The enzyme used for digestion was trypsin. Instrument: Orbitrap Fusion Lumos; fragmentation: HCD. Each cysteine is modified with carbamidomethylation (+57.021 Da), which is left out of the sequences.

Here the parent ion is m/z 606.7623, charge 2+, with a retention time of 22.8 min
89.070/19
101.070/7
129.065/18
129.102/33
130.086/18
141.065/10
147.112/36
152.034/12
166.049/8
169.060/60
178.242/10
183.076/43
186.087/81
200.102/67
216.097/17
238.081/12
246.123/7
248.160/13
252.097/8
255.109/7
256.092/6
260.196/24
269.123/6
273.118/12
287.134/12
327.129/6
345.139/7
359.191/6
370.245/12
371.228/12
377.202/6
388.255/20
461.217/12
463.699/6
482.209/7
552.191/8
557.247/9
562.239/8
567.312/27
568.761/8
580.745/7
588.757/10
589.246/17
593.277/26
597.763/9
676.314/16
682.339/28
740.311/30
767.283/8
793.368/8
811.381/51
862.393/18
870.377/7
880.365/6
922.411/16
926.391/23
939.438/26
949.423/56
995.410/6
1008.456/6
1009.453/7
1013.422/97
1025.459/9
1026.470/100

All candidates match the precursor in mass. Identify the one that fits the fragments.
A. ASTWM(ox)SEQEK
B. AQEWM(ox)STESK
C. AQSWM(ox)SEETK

Best fit: C
Match counts for b and y ions: 1 for A, 3 for B and 10 for C.

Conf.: 99%
Ions assigned: 147.112 y1, 248.160 y2, 377.202 y3, 593.277 y5, 740.311 y6, 926.391 y7, 463.699 y7++, 1013.422 y8, 200.102 b2, 287.134 b3, 129.102 y1-H2O, 130.086 y1-NH3, 359.191 y3-H2O, 676.314 y6-CH4SO, 862.393 y7-CH4SO, 949.423 y8-CH4SO, 995.410 y8-H2O, 562.239 y9-H2O++, 183.076 b2-NH3, 269.123 b3-H2O, 597.763 prec-H2O++, 101.070 Q immonium